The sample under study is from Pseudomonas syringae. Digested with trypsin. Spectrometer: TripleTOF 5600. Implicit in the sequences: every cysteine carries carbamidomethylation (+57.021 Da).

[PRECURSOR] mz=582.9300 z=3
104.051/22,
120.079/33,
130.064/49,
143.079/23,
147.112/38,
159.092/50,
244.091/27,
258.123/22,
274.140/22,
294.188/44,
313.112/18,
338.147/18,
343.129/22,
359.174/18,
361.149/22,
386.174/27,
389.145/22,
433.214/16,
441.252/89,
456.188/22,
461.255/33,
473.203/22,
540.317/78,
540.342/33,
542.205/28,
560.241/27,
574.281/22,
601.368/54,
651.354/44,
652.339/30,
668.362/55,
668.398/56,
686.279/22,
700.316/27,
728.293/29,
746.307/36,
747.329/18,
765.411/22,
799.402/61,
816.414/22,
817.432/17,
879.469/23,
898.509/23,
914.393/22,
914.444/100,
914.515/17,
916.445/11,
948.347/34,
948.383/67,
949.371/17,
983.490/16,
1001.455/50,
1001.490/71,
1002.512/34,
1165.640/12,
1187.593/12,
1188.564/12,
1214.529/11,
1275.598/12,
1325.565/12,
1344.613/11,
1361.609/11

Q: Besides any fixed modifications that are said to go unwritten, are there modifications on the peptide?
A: Modifications to report: none.

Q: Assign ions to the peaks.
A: 147.11 y1 +K; 441.25 y3 +FF; 540.32 y4 +V; 799.40 y6 +MQ; 914.44 y7 +D; 1001.49 y8 +S; 1361.61 y11 +SSW; 143.08 b2 +AA; 386.17 b4 +DQ; 473.20 b5 +S; 560.24 b6 +S; 746.31 b7 +W; 948.38 b9 +SD; 651.35 y5-NH3; 1344.61 y11-NH3; 728.29 b7-H2O; 244.09 int(DQ); 359.17 int(MQV); 361.15 int(SSW); 389.15 int(WSD); 104.05 M immonium; 120.08 F immonium; 159.09 W immonium

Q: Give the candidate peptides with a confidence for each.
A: AADQSSWSDMQVFFK
Match probability: 99%

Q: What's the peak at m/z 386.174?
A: mz=386.174; ion=b4; description=the first 4 residues (AADQ), charge 1+

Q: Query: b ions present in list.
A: b2, b4, b5, b6, b7 and b9.